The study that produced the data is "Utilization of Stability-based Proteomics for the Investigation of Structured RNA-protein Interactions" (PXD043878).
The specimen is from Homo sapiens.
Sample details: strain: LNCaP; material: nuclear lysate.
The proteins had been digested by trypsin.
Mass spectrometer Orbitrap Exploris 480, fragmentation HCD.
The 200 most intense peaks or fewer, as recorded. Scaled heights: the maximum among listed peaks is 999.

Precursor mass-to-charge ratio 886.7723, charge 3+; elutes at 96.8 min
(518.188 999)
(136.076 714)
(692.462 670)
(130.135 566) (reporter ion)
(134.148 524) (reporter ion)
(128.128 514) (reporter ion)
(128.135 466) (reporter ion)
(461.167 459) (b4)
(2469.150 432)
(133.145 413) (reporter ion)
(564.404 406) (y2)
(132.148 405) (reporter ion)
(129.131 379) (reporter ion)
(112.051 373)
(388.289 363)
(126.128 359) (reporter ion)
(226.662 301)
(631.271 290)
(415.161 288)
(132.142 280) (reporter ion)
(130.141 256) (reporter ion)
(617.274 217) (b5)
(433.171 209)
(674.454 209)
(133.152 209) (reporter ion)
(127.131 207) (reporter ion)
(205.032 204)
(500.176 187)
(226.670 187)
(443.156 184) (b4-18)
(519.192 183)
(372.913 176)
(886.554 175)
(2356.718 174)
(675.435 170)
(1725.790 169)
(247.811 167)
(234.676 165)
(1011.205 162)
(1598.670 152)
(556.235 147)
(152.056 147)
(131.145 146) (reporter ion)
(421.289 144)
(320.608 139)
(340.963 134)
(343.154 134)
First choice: (+42.01)-METGRQRGASAEMFAM(+15.99)PQGLK(+304.21) [30%]; or (+42.01)-METGRQRGASAEM(+15.99)FAMPQGLK(+304.21) [25%]; or (+42.01)-M(+15.99)ETGRQRGASAEMFAMPQGLK(+304.21) [5%]
Too few site-determining ions to place the modification firmly.